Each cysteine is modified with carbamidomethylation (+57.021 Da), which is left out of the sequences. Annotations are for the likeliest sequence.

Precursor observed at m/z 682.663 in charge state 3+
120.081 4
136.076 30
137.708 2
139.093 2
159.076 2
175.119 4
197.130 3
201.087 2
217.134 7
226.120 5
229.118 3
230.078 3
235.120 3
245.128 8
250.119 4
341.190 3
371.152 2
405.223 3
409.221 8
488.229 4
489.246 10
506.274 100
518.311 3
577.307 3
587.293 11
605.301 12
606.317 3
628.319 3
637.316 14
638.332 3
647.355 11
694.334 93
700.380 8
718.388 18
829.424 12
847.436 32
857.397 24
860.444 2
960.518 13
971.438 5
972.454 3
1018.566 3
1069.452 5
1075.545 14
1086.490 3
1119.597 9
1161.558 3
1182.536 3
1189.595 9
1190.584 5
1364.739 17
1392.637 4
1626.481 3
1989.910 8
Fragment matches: F immonium 120.081, Y immonium 136.076, y1 175.119, b2 201.087, internal-LD 229.118, internal-DN 230.078, internal-PH 235.120, y2-NH3 245.128, internal-PHAV 405.223, y3 409.221, b5-H2O 488.229, y4-NH3 489.246, y4 506.274, internal-PHAVI 518.311, a6 577.307, b6-H2O 587.293, b6 605.301, y5 637.316, internal-PHAVIE 647.355, y6 694.334, b7-H2O 700.380, b7 718.388, b8-H2O 829.424, b8 847.436, y7 857.397, b9 960.518, y8 971.438, y9-NH3 1069.452, b10 1075.545, y10-NH3 1182.536, b11 1189.595, b13-NH3 1392.637
First choice: EAPHAVIELDNYGMPFSR, 0.99
Chemical formula: C91H136N24O28S
Theoretical neutral mass: 2044.9677 Da
Matched intensity: 84%
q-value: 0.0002
Precursor neutral mass: 2044.967 Da

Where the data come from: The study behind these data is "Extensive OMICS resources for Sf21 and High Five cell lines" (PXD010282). The study's record names Spodoptera frugiperda and Trichoplusia ni. Peptides were produced with trypsin as the protease. Processing: isotope clusters collapsed and converted to charge 1; other peaks left as measured.